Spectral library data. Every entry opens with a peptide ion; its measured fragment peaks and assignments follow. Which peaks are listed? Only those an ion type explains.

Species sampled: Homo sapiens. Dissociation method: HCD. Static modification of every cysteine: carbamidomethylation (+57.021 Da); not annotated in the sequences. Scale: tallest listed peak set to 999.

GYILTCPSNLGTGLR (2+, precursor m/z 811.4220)
- mass:133.043 | i:83 | ion:Imm-C(cam)
- mass:136.075 | i:200 | ion:Imm-Y
- mass:175.120 | i:97 | ion:y1
- mass:193.097 | i:425 | ion:a2
- mass:199.181 | i:134 | ion:internal-IL-CO
- mass:215.139 | i:108 | ion:internal-LT
- mass:221.092 | i:303 | ion:b2
- mass:227.176 | i:103 | ion:internal-IL
- mass:262.086 | i:83 | ion:internal-TC
- mass:277.155 | i:43 | ion:internal-YI
- mass:334.176 | i:385 | ion:b3
- mass:503.295 | i:96 | ion:y5
- mass:616.377 | i:45 | ion:y6
- mass:730.414 | i:45 | ion:y7
- mass:817.456 | i:92 | ion:y8
- mass:914.503 | i:999 | ion:y9
- mass:1074.533 | i:551 | ion:y10
- mass:1175.581 | i:639 | ion:y11
- mass:1288.667 | i:305 | ion:y12
Estimated confidence: 99%